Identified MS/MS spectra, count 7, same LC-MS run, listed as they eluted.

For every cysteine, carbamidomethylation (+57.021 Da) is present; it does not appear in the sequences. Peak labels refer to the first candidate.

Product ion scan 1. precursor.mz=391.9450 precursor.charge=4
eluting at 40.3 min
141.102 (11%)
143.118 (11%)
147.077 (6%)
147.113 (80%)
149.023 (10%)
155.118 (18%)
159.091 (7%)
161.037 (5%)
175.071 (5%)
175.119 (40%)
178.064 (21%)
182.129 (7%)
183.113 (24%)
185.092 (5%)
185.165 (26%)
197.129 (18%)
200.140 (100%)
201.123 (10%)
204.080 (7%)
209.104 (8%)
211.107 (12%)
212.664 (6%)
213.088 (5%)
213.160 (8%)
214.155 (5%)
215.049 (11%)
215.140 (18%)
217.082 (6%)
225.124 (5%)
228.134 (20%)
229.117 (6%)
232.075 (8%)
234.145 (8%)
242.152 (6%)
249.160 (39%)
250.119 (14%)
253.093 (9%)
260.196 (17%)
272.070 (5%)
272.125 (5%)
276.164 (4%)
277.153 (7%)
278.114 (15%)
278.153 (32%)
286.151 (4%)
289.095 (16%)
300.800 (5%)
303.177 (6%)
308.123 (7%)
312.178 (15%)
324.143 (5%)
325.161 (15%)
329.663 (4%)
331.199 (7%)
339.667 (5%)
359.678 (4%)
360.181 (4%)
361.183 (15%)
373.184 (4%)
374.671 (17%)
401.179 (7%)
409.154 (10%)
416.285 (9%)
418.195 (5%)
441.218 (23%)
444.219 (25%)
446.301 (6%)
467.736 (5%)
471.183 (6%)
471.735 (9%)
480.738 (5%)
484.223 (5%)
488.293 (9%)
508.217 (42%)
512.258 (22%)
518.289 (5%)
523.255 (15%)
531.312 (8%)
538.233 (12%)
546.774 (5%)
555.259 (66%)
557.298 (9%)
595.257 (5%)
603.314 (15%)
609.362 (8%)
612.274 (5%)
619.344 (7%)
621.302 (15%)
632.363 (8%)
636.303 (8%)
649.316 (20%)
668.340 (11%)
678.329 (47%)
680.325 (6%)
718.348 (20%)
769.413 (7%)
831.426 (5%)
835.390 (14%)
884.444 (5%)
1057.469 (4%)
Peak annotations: 147.113 is y1 | 260.196 is y2 | 416.285 is y4 | 531.312 is y5 | 632.363 is y6 | 769.413 is y7 | 884.444 is y8 | 546.774 is y10²⁺ | 603.314 is y11²⁺ | 232.075 is b2 | 204.080 is a2
Top hit: ACQLAHDHTDGVIK (90%)
Modifications: only the fixed ones
Elemental formula: C65H105N21O22S
Precursor error: +2.9 ppm
Matched intensity: 13%
Protein match: Cytochrome P450 4A10 (Cyp4a10, P08516)

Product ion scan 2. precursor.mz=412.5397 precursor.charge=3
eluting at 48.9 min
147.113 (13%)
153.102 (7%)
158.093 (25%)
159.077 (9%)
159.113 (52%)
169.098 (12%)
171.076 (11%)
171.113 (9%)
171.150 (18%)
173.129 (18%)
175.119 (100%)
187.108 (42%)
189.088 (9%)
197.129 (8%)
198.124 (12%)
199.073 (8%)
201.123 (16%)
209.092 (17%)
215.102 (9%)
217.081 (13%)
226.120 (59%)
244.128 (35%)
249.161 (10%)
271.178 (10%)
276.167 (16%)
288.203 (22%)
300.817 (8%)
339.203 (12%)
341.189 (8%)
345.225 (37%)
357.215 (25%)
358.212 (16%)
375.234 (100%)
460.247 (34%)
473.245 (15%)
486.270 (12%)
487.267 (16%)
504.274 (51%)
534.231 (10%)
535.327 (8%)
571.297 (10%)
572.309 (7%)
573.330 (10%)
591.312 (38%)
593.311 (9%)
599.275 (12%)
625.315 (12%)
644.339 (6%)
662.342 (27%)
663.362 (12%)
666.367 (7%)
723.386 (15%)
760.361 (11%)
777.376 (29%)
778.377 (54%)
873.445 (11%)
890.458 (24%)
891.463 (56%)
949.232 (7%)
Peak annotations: 175.119 is y1 | 288.203 is y2 | 345.225 is y3 | 460.247 is y4 | 573.330 is y5 | 534.231 is b4 | 158.093 is y1-NH3 | 271.178 is y2-NH3 | 599.275 is b5-CH4SO
Top hit: RM[+15.9949]ETELDGLR (99%)
Modifications: oxidation on M2
Elemental formula: C49H86N16O19S
Precursor error: -0.3 ppm
Matched intensity: 20%
Protein match: 3-hydroxyanthranilate 3,4-dioxygenase (Haao, P46953)

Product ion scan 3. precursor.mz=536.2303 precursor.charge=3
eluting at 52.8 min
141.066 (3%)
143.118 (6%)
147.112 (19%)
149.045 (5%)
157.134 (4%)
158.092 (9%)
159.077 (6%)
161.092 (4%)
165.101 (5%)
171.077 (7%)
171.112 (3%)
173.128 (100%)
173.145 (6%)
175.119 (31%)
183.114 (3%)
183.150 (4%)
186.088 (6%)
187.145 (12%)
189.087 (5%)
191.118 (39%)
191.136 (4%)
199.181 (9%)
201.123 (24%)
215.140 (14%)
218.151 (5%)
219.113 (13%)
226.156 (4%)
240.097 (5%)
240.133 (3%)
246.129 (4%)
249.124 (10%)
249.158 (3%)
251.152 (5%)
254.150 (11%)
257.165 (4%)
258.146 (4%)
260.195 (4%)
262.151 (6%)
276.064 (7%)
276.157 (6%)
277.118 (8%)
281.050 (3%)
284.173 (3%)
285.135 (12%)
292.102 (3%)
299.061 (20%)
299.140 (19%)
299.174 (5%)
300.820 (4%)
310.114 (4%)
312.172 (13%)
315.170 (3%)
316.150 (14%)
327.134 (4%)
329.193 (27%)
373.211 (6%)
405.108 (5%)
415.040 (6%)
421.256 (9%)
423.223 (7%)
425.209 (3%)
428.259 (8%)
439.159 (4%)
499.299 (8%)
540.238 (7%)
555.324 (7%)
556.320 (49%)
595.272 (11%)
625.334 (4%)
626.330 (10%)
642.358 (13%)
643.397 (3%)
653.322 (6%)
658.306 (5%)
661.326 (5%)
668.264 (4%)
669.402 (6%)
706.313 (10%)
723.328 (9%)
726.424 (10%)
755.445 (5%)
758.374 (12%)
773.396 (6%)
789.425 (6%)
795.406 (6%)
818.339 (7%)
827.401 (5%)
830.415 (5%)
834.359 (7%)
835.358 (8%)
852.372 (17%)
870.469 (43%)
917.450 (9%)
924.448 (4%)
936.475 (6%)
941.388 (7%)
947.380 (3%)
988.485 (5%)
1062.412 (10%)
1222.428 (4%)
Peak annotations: 175.119 is y1 | 312.172 is y2 | 658.306 is y5 | 818.339 is y6 | 947.380 is y7 | 1062.412 is y8 | 1222.428 is y9 | 668.264 is y10²⁺ | 159.077 is b2 | 158.092 is y1-NH3 | 141.066 is b2-H2O | 254.150 is b3-H2O
Top hit: GTLICDECCSVHR (90%)
Modifications: only the fixed ones
Elemental formula: C62H103N21O23S3
Precursor error: -0.4 ppm
Matched intensity: 11%
Protein match: ARF GTPase-activating protein GIT2 (Git2, Q66H91)
Another precursor seems to contribute: TVDLSSHLAK (2+), giving 147.112 is y1 | 201.123 is b2 | 218.151 is y2 | 316.150 is b3 | 555.324 is y5 | 642.358 is y6 | 870.469 is y8

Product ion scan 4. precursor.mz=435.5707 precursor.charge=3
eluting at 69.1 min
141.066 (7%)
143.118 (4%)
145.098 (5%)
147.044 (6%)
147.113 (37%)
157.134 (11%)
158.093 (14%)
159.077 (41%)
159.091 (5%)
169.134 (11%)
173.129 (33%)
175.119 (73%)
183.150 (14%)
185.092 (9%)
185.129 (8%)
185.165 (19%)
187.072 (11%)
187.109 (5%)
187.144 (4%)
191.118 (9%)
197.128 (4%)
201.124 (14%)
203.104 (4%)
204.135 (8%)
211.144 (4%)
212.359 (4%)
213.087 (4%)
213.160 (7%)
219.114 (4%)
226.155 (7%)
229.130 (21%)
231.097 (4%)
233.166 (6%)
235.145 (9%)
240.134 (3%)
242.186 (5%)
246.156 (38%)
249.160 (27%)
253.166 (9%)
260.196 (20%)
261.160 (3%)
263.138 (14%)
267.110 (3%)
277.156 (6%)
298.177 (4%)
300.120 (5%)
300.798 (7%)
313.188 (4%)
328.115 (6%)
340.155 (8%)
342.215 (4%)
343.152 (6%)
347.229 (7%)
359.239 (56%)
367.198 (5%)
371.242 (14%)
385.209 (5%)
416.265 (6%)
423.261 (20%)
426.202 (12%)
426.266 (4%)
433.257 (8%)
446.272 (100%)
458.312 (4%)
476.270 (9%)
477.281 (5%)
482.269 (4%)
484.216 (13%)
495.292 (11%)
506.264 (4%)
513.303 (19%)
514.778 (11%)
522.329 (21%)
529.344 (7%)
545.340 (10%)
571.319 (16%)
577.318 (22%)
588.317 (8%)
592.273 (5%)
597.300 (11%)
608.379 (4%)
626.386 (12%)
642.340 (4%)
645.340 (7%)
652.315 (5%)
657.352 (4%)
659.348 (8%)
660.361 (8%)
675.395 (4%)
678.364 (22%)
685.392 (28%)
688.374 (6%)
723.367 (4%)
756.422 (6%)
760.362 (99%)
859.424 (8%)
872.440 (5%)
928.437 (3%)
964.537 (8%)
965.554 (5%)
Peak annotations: 175.119 is y1 | 246.156 is y2 | 359.239 is y3 | 446.272 is y4 | 545.340 is y5 | 660.361 is y6 | 872.440 is y8 | 514.778 is y9²⁺ | 571.319 is y10²⁺ | 277.156 is b2 | 433.257 is b3 | 645.340 is b5 | 760.362 is b6 | 859.424 is b7 | 158.093 is y1-NH3 | 229.130 is y2-NH3 | 342.215 is y3-NH3 | 506.264 is y9-NH3²⁺ | 249.160 is a2 | 157.134 is internal LA-CO | 173.129 is internal SL-CO | 185.092 is internal PD-CO | 185.129 is internal LA | 187.109 is internal VS | 201.124 is internal SL | 213.087 is internal PD | 328.115 is internal PDD | 482.269 is internal LRPD | 484.216 is internal RPDD
Top hit: YLRPDDVSLAR (99%)
Modifications: none
Elemental formula: C57H93N17O18
Precursor error: +1.4 ppm
Matched intensity: 49%
Protein match: Importin 4 (Predicted), isoform CRA_b (Ipo4, A6KH24)

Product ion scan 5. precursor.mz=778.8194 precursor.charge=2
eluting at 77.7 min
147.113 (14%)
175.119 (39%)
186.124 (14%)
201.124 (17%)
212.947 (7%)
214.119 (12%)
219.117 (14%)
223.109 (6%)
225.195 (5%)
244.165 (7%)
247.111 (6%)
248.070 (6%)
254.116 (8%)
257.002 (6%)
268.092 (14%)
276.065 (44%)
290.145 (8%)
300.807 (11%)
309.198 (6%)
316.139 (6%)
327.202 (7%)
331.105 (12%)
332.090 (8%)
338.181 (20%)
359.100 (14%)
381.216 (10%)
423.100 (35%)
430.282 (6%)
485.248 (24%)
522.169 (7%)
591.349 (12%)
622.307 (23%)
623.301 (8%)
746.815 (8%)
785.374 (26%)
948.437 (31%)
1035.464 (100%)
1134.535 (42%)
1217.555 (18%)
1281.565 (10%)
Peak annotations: 175.119 is y1 | 338.181 is y2 | 485.248 is y3 | 622.307 is y4 | 785.374 is y5 | 948.437 is y6 | 1035.464 is y7 | 1134.535 is y8 | 1281.565 is y9 | 276.065 is b2 | 423.100 is b3 | 522.169 is b4 | 359.100 is b3-CH4SO | 248.070 is a2 | 746.815 is precursor-CH4SO²⁺ | 219.117 is internal M[+15.9949]V-CO | 247.111 is internal M[+15.9949]V
Top hit: DCM[+15.9949]VSYYHFYR (99%)
Modifications: oxidation on M3
Elemental formula: C70H93N17O20S2
Precursor error: +1.2 ppm
Matched intensity: 67%

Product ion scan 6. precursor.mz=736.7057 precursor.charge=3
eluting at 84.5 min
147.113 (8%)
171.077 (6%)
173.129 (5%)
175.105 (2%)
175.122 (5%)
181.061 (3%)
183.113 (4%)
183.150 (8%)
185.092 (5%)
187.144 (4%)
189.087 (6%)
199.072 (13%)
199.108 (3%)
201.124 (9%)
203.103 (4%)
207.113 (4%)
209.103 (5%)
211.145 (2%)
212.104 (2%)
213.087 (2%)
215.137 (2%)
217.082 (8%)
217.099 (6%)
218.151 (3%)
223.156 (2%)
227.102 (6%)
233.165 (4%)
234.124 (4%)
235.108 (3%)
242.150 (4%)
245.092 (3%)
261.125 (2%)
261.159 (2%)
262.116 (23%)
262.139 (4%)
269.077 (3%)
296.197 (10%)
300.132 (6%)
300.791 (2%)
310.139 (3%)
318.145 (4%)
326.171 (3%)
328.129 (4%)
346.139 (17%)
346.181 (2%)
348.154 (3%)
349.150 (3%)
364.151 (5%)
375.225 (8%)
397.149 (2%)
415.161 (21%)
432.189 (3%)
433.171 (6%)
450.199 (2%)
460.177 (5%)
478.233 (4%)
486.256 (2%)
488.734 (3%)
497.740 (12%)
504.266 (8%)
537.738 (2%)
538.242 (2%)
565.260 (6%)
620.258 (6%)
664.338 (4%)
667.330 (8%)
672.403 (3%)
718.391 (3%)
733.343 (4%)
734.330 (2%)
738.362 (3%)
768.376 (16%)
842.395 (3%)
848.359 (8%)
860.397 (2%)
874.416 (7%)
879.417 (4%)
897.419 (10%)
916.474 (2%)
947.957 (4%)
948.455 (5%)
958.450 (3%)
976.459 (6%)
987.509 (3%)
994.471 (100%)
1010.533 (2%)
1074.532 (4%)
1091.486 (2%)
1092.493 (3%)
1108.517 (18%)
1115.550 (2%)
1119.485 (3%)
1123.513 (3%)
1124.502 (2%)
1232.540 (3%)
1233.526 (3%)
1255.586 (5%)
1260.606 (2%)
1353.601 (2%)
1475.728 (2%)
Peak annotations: 147.113 is y1 | 478.233 is y4 | 565.260 is y5 | 664.338 is y6 | 987.509 is y9 | 1074.532 is y10 | 1260.606 is y12 | 1475.728 is y15 | 738.362 is y15²⁺ | 874.416 is y19²⁺ | 947.957 is y20²⁺ | 201.124 is b2 | 364.151 is y3-NH3 | 1010.533 is y10-CH4SO | 183.113 is b2-H2O | 296.197 is b3-H2O | 173.129 is a2 | 948.455 is y20²⁺ M+1
Top hit: VTIFGGSAGGTSVSSHVVSPM[+15.9949]SK (90%)
Modifications: oxidation on M21
Elemental formula: C94H154N26O33S
Precursor error: +2.7 ppm
Matched intensity: 15%
Another precursor seems to contribute: ESFNPETYELDK (2+), giving 217.082 is b2 | 262.139 is y2 | 375.225 is y3 | 504.266 is y4 | 667.330 is y5 | 768.376 is y6 | 897.419 is y7 | 994.471 is y8 | 1108.517 is y9 | 1255.586 is y10

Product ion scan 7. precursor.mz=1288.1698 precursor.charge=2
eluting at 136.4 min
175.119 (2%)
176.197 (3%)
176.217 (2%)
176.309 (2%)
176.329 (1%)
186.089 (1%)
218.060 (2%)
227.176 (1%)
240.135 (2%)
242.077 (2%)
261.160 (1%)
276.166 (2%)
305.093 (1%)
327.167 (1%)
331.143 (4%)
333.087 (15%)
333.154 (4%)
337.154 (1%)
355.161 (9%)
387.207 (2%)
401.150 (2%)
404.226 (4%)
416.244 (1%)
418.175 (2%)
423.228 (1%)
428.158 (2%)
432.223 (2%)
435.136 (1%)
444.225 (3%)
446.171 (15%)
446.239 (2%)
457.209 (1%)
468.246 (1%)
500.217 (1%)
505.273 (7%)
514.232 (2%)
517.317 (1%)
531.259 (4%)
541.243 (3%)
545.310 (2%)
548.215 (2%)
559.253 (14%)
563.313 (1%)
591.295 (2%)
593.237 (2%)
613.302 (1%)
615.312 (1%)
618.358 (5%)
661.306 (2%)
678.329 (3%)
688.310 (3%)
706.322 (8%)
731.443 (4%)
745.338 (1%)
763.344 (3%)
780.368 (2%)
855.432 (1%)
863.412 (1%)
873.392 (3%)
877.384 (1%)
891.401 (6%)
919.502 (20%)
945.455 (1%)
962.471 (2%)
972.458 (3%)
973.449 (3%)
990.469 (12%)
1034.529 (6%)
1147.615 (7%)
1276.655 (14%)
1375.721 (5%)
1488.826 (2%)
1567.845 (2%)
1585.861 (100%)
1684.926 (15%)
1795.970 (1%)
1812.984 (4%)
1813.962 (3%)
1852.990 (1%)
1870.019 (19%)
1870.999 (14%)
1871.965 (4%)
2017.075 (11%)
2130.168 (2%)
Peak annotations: 175.119 is y1 | 276.166 is y2 | 404.226 is y3 | 505.273 is y4 | 618.358 is y5 | 731.443 is y6 | 919.502 is y8 | 1034.529 is y9 | 1147.615 is y10 | 1276.655 is y11 | 1375.721 is y12 | 1488.826 is y13 | 1585.861 is y14 | 1684.926 is y15 | 1812.984 is y16 | 1870.019 is y17 | 2017.075 is y18 | 2130.168 is y19 | 333.087 is b3 | 446.171 is b4 | 559.253 is b5 | 706.322 is b6 | 763.344 is b7 | 891.401 is b8 | 990.469 is b9 | 1567.845 is y14-H2O | 1795.970 is y16-NH3 | 1852.990 is y17-NH3 | 428.158 is b4-H2O | 541.243 is b5-H2O | 688.310 is b6-H2O | 745.338 is b7-H2O | 873.392 is b8-H2O | 972.458 is b9-H2O | 973.449 is b9-NH3 | 305.093 is a3 | 418.175 is a4 | 531.259 is a5 | 678.329 is a6 | 863.412 is a8 | 962.471 is a9 | 186.089 is internal GQ | 218.060 is internal GC | 227.176 is internal LL | 261.160 is internal LF | 331.143 is internal GCL | 333.154 is internal FGQ | 387.207 is internal CLL | 432.223 is internal FGQV | 444.225 is internal GCLL | 446.239 is internal LFGQ
Top hit: DGCLLFGQVPLVEIDGMLLTQTR (99%)
Modifications: only the fixed ones
Elemental formula: C113H187N29O35S2
Precursor error: +2.5 ppm
Matched intensity: 82%

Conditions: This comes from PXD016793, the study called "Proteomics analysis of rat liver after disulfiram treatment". Material from Rattus norvegicus was analysed. Recorded for this sample: strain: Sprague-Dawley; material: liver; treatment: none (standard diet alone); dose: 0 mg/kg body weight; medium: standard diet; time: 12 weeks. Protease used: trypsin. Recorded with HCD fragmentation (instrument: Q Exactive).